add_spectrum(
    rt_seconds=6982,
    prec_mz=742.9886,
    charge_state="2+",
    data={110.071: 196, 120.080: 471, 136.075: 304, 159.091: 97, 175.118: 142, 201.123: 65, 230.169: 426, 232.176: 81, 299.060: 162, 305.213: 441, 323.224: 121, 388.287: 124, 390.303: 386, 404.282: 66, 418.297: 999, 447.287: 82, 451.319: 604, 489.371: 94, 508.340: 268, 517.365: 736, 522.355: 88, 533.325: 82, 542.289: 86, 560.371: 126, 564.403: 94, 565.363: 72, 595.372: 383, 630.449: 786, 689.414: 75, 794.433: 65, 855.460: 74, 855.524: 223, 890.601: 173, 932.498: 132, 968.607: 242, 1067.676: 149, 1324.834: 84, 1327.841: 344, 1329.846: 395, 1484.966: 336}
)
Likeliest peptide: (+304.21)-LVLLFSGK(+304.21) (almost certain)
Formula: C59[13C]14H123N11[15N]4O16
Mass error: +0.2 ppm
Intensity explained: 64%
Bond coverage: 6 of 7
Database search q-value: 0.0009
From protein: Phosphomevalonate kinase (Pmvk, Q9D1G2)
Neutral mass: 1483.963 Da
Fragment annotation: 120.080 = F immonium, 305.213 = cleaved tag, 390.303 = a1, 418.297 = b1, 451.319 = y1, 489.371 = a2, 508.340 = y2, 517.365 = b2, 595.372 = y3, 630.449 = b3, 855.524 = y5, 890.601 = b5, 968.607 = y6, 1067.676 = y7, 1484.966 = p

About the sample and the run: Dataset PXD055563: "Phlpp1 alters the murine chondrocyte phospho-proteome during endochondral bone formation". This sample is of Mus musculus origin. Experimental condition: material: chondrocytes; extract: total protein (unenriched); fraction: 12. Enzyme: trypsin. Which instrument? Orbitrap Fusion Lumos.